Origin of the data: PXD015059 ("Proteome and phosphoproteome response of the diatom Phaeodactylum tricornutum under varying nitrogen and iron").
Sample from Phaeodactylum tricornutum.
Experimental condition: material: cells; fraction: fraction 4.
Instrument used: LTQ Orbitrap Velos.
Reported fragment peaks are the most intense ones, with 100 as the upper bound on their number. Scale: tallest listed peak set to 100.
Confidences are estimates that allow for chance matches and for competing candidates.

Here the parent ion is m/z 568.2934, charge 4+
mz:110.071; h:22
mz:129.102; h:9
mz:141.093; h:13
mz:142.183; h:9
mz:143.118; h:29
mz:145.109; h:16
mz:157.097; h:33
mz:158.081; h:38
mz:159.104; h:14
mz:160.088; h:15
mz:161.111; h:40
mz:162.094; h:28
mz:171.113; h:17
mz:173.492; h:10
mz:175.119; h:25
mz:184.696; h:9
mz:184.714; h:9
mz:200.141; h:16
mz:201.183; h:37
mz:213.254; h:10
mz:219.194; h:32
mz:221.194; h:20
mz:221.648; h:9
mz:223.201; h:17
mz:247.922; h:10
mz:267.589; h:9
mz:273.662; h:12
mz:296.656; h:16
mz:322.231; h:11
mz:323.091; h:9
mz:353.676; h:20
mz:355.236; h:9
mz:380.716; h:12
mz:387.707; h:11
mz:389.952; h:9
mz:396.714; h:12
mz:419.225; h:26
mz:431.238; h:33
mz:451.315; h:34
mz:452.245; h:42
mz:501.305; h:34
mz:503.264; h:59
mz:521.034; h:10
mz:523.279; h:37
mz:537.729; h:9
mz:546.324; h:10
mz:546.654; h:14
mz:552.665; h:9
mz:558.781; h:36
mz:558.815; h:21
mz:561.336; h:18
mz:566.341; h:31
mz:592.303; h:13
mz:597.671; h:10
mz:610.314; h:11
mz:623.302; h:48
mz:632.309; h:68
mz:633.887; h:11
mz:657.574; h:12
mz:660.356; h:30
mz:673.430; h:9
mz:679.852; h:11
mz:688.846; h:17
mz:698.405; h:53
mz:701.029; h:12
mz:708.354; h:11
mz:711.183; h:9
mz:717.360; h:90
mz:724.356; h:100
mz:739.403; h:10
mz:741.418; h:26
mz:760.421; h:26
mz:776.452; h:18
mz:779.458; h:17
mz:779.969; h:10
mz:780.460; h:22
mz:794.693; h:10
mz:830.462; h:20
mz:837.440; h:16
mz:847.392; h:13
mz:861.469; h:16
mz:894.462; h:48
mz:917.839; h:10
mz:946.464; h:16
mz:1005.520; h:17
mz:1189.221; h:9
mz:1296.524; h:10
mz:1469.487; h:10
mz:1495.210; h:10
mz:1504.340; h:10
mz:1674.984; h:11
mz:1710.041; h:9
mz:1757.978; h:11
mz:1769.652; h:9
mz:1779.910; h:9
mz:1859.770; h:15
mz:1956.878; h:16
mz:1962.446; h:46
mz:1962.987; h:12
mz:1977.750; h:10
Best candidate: (+304.21)-M(+15.99)ASNLGLEEGSTGHDK(+304.21)
Confidence: confident
Other candidates: none
Chemical formula: C80[13C]14H156N26[15N]2O34S | Monoisotopic mass: 2269.1470 Da | Mass error: -1.1 ppm | Backbone bonds with an ion: 12 of 15 | Measured neutral mass: 2269.144 Da | Order not fixed by the main ion series: G10-S11, G13-H14
Marked peaks:
451.32 → y1
566.34 → y2
760.42 → y4
380.72 → y4(2+)
861.47 → y5
431.24 → y5(2+)
1005.52 → y7
503.26 → y7(2+)
632.31 → y9(2+)
688.85 → y10(2+)
717.36 → y11(2+)
452.25 → b1
523.28 → b2
610.31 → b3
724.36 → b4
837.44 → b5
894.46 → b6
558.78 → y8-H2O(2+)
623.30 → y9-H2O(2+)
708.35 → y11-H2O(2+)
592.30 → b3-H2O
660.36 → b4-CH4SO
830.46 → b6-CH4SO
110.07 → Imm-H